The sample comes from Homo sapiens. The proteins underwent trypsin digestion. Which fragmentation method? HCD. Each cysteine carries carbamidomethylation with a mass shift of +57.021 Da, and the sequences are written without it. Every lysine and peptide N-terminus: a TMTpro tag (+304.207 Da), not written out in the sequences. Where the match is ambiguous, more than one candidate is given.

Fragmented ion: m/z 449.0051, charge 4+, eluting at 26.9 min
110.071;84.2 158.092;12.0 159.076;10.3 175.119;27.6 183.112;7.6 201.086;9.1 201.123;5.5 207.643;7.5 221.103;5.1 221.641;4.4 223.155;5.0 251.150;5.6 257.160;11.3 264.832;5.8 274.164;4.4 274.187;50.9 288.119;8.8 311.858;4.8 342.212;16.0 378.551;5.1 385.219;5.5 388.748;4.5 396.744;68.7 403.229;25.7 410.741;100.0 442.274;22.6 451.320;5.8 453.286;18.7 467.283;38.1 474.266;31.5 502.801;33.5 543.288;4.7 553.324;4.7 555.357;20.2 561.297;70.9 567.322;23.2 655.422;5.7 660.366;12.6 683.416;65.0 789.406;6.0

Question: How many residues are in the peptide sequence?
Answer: Residue count: 13.

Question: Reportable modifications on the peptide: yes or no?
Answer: No, none.

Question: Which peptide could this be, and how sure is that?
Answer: HLQHLAEVSAEVR
Estimated confidence: 0.99

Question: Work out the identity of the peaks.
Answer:
m/z 175.119: y1
m/z 274.187: y2
m/z 403.229: y3
m/z 474.266: y4
m/z 561.297: y5
m/z 660.366: y6
m/z 789.406: y7
m/z 442.274: b1
m/z 221.641: b1(2+)
m/z 555.357: b2
m/z 683.416: b3
m/z 342.212: b3(2+)
m/z 410.741: b4(2+)
m/z 274.164: b4(3+)
m/z 467.283: b5(2+)
m/z 311.858: b5(3+)
m/z 502.801: b6(2+)
m/z 567.322: b7(2+)
m/z 378.551: b7(3+)
m/z 158.092: y1-17
m/z 257.160: y2-17
m/z 385.219: y3-18
m/z 543.288: y5-18
m/z 655.422: a3
m/z 159.076: internal-SA
m/z 201.086: internal-AE
m/z 223.155: internal-HL-28
m/z 251.150: internal-HL
m/z 288.119: internal-SAE
m/z 110.071: immonium H

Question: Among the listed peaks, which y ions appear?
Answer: y1, y2, y3, y4, y5, y6 and y7.

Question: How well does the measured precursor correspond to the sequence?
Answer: Calculation gives m/z 449.0052, hence an error of -0.2 ppm.

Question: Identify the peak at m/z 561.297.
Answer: m/z: 561.297 | Ion: y5 | Description: the last 5 residues (SAEVR), charge 1+

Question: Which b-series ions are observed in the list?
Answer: b1, b2, b3, b4, b5, b6 and b7.